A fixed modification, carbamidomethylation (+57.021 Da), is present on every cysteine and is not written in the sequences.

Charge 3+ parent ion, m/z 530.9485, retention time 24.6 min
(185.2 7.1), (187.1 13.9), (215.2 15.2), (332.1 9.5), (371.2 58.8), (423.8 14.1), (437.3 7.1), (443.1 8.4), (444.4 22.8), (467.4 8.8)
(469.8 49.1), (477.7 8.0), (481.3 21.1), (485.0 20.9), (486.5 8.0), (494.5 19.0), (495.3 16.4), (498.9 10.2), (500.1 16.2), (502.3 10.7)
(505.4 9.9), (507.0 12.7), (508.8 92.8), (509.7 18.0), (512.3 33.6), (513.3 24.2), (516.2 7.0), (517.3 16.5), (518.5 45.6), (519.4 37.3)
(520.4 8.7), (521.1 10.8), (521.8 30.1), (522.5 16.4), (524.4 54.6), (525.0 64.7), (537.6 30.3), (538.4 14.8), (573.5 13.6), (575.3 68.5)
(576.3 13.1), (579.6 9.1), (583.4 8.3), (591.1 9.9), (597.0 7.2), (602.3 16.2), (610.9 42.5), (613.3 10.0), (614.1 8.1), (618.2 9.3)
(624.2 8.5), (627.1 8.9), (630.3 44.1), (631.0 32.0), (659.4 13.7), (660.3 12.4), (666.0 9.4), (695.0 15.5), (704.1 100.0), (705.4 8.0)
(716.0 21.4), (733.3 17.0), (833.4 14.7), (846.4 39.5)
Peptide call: ALM(ox)NALKEEGFPVR
How sure: 99%
Mods: oxidation on M3
Calculated monoisotopic mass: 1589.8236 Da
Mass error: +0.1 ppm
Intensity explained: 51%
Bond coverage: 11 of 13
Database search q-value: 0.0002
From protein: Leucine-rich PPR motif-containing protein, mitochondrial (LRPPRC, F6YN63)
Position in protein: 426-439
Observed mass: 1589.824 Da
Stretches of unproven order: A1-L2, V13-R14
What each peak is:
704.1: y12 2+
508.8: b9 2+
575.3: y5
525.0: p-H2O 3+
371.2: y3
469.8: y12 3+
518.5: y4
630.3: b6 or y11 2+
610.9: b11 2+
537.6: b10 2+ or y9 2+
444.4: b8 2+
481.3: y8 2+
517.3: b5
833.4: y7
659.4: b12 2+
573.5: y10 2+
576.3: y5 13C
613.3: b6-NH3
332.1: b3
185.2: b2

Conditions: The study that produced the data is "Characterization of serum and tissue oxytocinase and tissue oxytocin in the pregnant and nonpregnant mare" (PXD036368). The specimen is from Equus caballus. The proteins had been digested by trypsin. The mass spectrometer was Orbitrap Fusion. Fragment tolerance: 0.5 m/z.